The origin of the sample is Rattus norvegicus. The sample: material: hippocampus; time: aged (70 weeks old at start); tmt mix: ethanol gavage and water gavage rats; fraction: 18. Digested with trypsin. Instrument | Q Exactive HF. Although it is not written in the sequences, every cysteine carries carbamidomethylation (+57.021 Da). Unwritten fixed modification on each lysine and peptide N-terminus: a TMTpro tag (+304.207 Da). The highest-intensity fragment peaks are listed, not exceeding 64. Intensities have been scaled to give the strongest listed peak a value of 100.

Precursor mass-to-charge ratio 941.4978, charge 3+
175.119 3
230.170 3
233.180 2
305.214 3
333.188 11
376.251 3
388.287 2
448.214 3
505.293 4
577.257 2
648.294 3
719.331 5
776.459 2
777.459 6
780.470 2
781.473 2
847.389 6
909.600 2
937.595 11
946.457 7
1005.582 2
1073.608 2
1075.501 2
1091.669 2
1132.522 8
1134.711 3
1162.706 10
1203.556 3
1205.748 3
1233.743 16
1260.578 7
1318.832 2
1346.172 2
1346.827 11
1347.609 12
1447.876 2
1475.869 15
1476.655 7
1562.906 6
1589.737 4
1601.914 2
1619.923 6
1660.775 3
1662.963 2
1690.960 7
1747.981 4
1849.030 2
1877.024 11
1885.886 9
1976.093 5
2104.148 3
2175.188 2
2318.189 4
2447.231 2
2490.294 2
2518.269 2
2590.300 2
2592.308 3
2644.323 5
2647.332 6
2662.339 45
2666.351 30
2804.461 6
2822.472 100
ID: AEKPGAALESGAGEVQAAEDASR
Confidence: 99%
Modified residues: only the fixed ones | Monoisotopic mass: 2821.4703 Da | Bonds covered: 20 of 22 | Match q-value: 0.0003 | Taxon: Rattus norvegicus | Precursor neutral mass: 2821.472 Da
Peak annotations:
y1	175.119
y3	333.188
y4	448.214
y5	577.257
y6	648.294
y7	719.331
y8	847.389
y9	946.457
y10	1075.501
y11	1132.522
y12	1203.556
y13	1260.578
y14	1347.609
y15	1476.655
y16	1589.737
y17	1660.775
y20	1885.886
y21	2318.189
y22	2447.231
b1	376.251
b2	505.293
b3	937.595
b5	1091.669
b6	1162.706
b7	1233.743
b8	1346.827
b9	1475.869
b10	1562.906
b11	1619.923
b12	1690.960
b13	1747.981
b14	1877.024
b15	1976.093
b16	2104.148
b17	2175.188
b20	2490.294
b11-H2O	1601.914
a3	909.600
a6	1134.711
a7	1205.748
a8	1318.832
a9	1447.876
a12	1662.963
a14	1849.030
p	2822.472
whole tag	305.214